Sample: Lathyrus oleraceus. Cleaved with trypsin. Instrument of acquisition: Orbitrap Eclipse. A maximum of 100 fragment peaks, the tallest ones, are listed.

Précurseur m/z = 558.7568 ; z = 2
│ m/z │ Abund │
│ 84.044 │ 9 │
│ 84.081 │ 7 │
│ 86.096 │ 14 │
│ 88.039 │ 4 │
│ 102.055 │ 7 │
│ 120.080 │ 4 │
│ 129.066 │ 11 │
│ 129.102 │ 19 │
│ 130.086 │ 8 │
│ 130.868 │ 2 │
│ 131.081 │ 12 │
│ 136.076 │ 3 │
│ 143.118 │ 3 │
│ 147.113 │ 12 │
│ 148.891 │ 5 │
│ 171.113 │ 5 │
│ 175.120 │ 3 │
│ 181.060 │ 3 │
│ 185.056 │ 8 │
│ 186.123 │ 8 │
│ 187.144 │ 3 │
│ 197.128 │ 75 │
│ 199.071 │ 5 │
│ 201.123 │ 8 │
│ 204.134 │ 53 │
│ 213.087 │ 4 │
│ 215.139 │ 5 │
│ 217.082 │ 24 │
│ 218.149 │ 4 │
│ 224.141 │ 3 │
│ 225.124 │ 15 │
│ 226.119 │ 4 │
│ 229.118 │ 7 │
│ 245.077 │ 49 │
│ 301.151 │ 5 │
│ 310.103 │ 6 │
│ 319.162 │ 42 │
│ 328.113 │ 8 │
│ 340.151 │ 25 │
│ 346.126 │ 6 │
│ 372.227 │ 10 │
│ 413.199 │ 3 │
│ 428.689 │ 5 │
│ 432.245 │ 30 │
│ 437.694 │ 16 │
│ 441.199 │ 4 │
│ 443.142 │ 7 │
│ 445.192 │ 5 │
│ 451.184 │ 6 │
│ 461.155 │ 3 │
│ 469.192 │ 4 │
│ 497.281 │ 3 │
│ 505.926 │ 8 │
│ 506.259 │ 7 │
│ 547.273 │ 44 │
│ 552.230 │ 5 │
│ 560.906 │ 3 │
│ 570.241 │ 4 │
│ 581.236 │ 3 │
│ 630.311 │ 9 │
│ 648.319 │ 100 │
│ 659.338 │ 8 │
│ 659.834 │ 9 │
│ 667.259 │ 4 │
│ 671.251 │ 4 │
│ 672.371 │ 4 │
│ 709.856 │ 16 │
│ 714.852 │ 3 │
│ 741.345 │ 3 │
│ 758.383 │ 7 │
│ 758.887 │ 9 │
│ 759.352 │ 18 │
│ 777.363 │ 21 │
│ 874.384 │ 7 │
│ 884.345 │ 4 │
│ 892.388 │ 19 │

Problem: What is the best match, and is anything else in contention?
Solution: (-17.03)-QIDETDLDGK
How sure: confident

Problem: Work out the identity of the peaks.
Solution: y1 +K 147.113, y2 +G 204.134, y3 +D 319.162, y4 +L 432.245, y5 +D 547.273, y6 +T 648.319, y7 +E 777.363, y8 +D 892.388, b2 +(-17.03)-QI 225.124, b3 +D 340.151, b4 +E 469.192, b5 +T 570.241, y1-H2O 129.102, y1-NH3 130.086, y2-H2O 186.123, y3-H2O 301.151, y6-H2O 630.311, y7-H2O 759.352, y8-H2O 874.384, y8-H2O++ 437.694, b4-H2O 451.184, b5-H2O 552.230, b6-H2O 667.259, a1 84.044, a2 197.128, a4 441.199, TD-H2O internal 199.071, ID-CO internal 201.123, TD internal 217.082, ID internal 229.118, DE internal 245.077, DET-H2O internal 328.113, DET internal 346.126, TDLD internal 445.192, DETD internal 461.155, imm K-NH3 84.081, imm L/I 86.096, imm D 88.039, imm E 102.055

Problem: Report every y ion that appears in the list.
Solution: y1, y2, y3, y4, y5, y6, y7 and y8.